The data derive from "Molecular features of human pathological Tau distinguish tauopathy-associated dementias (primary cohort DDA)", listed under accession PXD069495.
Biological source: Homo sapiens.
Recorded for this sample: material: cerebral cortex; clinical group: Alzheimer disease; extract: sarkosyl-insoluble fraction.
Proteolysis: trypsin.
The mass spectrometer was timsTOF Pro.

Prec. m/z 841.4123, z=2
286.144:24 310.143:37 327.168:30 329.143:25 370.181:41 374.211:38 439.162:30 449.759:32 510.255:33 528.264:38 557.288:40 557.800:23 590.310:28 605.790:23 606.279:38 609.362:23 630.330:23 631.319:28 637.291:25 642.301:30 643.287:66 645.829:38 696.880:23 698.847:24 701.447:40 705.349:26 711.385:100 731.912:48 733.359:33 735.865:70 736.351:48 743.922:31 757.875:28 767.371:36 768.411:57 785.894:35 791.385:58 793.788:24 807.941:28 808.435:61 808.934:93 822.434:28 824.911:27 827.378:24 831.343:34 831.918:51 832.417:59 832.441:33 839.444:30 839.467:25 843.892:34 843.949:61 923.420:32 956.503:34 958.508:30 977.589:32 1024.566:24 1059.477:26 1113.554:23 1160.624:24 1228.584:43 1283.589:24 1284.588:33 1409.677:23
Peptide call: TPSLEDEAAGHVTQAR (almost certain, 99%)
PTMs: none | Matched intensity: 28% | Bonds covered: 8 of 15 | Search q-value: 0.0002 | Neutral mass: 1680.810 Da | Specificity: one end was not made by the enzyme
Peaks accounted for: {"b3": 286.144, "int. EAAG": 329.143, "y3": 374.211, "b5-H2O": 510.255, "b5": 528.264, "y12^2": 642.301, "b6": 643.287, "y13^2": 698.847, "y6": 711.385, "y14-H2O^2": 733.359, "y7": 768.411, "y8-NH3": 822.434, "prec-H2O^2": 832.417, "y8": 839.444, "y12": 1283.589, "y12 M+1": 1284.588}